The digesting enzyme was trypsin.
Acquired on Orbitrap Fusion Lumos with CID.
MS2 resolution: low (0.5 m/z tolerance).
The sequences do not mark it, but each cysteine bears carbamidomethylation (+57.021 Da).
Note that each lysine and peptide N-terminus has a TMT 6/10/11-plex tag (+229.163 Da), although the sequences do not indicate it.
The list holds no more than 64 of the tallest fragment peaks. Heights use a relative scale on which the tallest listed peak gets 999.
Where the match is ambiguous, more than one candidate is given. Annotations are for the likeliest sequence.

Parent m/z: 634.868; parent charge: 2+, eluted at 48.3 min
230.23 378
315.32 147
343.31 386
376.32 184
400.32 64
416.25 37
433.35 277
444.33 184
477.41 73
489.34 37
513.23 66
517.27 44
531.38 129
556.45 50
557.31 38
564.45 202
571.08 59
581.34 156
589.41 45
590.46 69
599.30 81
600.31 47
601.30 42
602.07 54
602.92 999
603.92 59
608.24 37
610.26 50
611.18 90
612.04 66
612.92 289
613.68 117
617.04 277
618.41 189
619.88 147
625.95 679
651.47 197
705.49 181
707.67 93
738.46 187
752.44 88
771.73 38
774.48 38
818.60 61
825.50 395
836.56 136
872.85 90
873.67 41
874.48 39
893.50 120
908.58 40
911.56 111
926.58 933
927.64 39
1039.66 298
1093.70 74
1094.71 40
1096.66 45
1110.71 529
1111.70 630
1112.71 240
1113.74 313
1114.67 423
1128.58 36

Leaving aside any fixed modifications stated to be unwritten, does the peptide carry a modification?
No modification to report.

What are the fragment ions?
376.32 y1, 433.35 y2, 564.45 y3, 651.47 y4, 738.46 y5, 825.50 y6, 926.58 y7, 343.31 b1, 444.33 b2, 531.38 b3, 618.41 b4, 705.49 b5, 836.56 b6, 893.50 b7, 908.58 y7-H2O, 513.23 b3-H2O, 818.60 b6-H2O, 315.32 a1, 590.46 a4, 625.95 parent-H2O^2+, 927.64 y7 iso1

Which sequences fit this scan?
LTSSSMGK, probability 0.99

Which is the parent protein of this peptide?
WD repeat-containing protein 76 (WDR76, Q9H967), residues 443 to 450.